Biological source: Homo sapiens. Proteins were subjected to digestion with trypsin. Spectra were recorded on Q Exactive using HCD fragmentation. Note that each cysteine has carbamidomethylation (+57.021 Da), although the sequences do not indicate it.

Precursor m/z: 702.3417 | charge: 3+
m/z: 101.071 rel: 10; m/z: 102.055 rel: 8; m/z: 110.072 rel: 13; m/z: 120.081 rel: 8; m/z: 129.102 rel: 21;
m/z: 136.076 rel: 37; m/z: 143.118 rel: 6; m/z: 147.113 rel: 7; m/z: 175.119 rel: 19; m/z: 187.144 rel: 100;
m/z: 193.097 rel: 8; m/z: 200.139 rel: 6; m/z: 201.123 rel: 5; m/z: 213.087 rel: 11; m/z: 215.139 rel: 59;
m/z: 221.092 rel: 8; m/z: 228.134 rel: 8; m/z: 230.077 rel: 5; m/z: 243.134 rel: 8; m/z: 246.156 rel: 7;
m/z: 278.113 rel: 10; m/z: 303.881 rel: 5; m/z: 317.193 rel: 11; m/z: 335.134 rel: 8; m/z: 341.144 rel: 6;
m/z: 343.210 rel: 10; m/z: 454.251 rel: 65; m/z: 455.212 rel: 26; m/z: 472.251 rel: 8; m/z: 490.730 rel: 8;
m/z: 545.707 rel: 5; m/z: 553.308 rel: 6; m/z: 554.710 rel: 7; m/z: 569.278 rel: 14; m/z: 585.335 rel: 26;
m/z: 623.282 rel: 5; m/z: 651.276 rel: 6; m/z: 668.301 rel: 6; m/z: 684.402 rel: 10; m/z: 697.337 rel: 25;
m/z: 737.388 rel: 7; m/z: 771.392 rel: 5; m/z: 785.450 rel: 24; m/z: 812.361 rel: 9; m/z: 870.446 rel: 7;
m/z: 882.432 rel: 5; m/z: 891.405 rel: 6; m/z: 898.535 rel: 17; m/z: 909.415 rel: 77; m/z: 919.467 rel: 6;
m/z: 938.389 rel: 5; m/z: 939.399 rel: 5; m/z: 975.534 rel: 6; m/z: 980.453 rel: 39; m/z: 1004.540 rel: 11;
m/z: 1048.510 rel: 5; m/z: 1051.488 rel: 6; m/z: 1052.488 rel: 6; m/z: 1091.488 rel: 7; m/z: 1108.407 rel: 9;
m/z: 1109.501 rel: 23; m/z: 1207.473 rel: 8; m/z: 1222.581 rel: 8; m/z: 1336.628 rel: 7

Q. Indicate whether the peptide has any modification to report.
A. Yes, it is modified: oxidation on M5.

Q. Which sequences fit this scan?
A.
  NDAGM[Oxidation]RECSAVLTVLEPAR [0.99]

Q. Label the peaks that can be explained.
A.
y5	585.335
y7	785.450
y1	175.119
y8	898.535
y6	684.402
y3	343.210
b10	1108.407
y4	472.251
imm. E	102.055
b11	1207.473
y2	246.156
b10++	554.710
b2	230.077
b10-H2O++	545.707
Probable second peptide in the scan: TLLGYGYNLEAPDQDHAAR, 3+, precursor 702.01. Ions: b2 215.139, y3 317.193, y4 454.251, y5 569.278, y6 697.337, y7 812.361, b8 882.432, y8 909.415, y9 980.453, y10 1109.501, y11 1222.581, y12 1336.628